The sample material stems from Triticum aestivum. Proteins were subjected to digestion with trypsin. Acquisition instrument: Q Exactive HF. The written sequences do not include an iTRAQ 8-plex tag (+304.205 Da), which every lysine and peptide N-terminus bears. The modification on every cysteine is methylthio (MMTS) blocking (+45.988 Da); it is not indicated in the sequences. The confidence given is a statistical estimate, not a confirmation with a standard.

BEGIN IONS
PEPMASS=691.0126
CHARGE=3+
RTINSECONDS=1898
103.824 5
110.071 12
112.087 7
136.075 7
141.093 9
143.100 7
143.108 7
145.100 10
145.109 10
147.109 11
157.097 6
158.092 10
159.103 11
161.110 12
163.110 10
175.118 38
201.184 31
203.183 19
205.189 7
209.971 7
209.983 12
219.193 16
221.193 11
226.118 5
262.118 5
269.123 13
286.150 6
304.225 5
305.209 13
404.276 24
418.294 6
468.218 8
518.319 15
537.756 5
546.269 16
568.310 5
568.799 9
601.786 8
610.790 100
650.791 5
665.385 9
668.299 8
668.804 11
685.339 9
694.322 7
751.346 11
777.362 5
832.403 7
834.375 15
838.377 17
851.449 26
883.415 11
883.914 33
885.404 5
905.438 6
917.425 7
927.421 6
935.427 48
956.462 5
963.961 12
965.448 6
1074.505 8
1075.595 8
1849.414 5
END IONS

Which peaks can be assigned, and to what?
175.118 [y1] | 694.322 [y8] | 751.346 [y9] | 838.377 [y10] | 935.427 [y11] | 468.218 [y11++] | 546.269 [y12++] | 610.790 [y13++] | 668.299 [y14++] | 777.362 [y16++] | 834.375 [y17++] | 404.276 [b1] | 518.319 [b2] | 665.385 [b3] | 851.449 [b5] | 568.799 [b7++] | 905.438 [b16++] | 158.092 [y1-NH3] | 917.425 [y11-H2O] | 1074.505 [y12-NH3] | 537.756 [y12-NH3++] | 601.786 [y13-H2O++] | 685.339 [precursor-NH3+++] | 262.118 [internal NF] | 286.150 [internal ER] | 112.087 [imm. R-NH3] | 305.209 [whole tag] | 668.804 [y14++ 13C]

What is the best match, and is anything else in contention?
VNFAN(+0.98)ERPSGGGGGGFSR
Conf.: firm, 99%